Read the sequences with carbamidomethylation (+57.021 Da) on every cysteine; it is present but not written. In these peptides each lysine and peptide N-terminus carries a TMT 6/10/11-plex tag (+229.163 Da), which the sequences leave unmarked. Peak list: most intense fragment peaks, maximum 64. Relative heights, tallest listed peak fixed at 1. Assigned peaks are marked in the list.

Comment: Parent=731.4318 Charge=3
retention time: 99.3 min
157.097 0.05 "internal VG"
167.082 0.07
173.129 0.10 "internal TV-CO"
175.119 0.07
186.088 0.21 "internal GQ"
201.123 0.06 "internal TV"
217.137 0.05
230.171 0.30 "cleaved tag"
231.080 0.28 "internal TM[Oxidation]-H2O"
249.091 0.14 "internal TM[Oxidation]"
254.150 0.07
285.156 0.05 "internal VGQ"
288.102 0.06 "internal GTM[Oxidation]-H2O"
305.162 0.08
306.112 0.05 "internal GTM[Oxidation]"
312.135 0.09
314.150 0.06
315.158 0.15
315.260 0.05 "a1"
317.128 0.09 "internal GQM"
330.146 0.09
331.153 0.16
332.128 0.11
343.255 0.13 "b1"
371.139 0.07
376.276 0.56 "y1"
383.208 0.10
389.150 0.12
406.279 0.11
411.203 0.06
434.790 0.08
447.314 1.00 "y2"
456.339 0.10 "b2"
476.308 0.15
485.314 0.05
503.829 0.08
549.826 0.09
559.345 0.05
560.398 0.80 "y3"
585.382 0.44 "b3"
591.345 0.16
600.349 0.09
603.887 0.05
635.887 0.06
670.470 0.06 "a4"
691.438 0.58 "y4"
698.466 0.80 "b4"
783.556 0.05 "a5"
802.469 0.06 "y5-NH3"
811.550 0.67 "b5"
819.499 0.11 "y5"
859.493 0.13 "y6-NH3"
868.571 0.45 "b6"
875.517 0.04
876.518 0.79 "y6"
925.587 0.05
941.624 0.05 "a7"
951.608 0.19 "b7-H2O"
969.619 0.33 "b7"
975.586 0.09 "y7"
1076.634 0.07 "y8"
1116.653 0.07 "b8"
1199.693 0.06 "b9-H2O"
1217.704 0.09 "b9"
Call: ILELLGTM[Oxidation]TVGQMLAK (firm)
Formula: C92[13C]8H176N20[15N]2O27S2
Explained intensity: 79%
Bonds covered: 15 of 15
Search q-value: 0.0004
Protein: Tyrosine--tRNA ligase (tyrS, Q31K19)
Residues: 143-158
Protein's organism: Synechococcus elongatus
Observed mass: 2191.274 Da

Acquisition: Derived from Synechococcus elongatus PCC 7942 = FACHB-805. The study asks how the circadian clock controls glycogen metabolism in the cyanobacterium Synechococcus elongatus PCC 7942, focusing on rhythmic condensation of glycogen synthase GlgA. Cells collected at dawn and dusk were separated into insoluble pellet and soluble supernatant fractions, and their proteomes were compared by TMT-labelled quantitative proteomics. The sample: strain: PCC 7942; time: dusk; extract: soluble supernatant fraction. The protein sample was treated with trypsin for digestion. Acquisition: HCD on Orbitrap Fusion Lumos.